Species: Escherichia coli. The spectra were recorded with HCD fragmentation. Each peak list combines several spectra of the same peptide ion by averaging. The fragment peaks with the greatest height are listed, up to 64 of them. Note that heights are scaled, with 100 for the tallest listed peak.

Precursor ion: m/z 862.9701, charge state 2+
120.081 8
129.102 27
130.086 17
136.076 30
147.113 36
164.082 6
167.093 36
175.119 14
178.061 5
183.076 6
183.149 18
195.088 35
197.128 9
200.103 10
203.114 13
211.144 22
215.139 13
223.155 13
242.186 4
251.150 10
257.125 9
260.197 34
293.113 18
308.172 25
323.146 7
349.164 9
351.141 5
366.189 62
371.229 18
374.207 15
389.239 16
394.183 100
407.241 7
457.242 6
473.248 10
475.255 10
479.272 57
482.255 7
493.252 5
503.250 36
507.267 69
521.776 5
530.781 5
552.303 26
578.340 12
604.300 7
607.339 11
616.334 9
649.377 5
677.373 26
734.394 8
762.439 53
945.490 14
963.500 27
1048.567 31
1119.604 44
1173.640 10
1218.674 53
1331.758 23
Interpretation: AQGHIVAGQTPLYEIK (prob. 99%)
Modifications: none; Chemical formula: C78H125N21O23; Theoretical neutral mass: 1723.9257 Da; Share of listed intensity explained: 90%; Bond coverage: 13 of 15; From protein: PTS system N-acetylglucosamine-specific EIICBA component (nagE, P09323); Position in protein: 632-647; Residues whose order the peaks leave open: A1-Q2, Q9-T10
Fragment assignments: 129.102 -> y1-H2O, 130.086 -> y1-NH3, 136.076 -> Imm-Y, 147.113 -> y1, 167.093 -> internal-GH-CO, 183.076 -> b2-NH3, 183.149 -> internal-PL-CO, 195.088 -> internal-GH, 200.103 -> b2, 211.144 -> internal-PL, 223.155 -> internal-HI-CO, 242.186 -> y2-H2O, 251.150 -> internal-HI, 257.125 -> b3, 260.197 -> y2, 293.113 -> internal-YE, 308.172 -> internal-GHI, 323.146 -> internal-QGH, 366.189 -> a4, 371.229 -> y3-H2O, 374.207 -> internal-PLY, 389.239 -> y3, 394.183 -> b4, 407.241 -> internal-GHIV, 473.248 -> b10-H2O^2, 475.255 -> internal-TPLY, 479.272 -> a5, 482.255 -> b10^2, 503.250 -> internal-PLYE, 507.267 -> b5, 521.776 -> b11-H2O^2, 530.781 -> b11^2, 552.303 -> y4, 616.334 -> internal-PLYEI, 649.377 -> a7, 677.373 -> b7, 734.394 -> b8, 762.439 -> y6, 945.490 -> b10-H2O, 963.500 -> b10, 1048.567 -> y9, 1119.604 -> y10, 1173.640 -> b12, 1218.674 -> y11, 1331.758 -> y12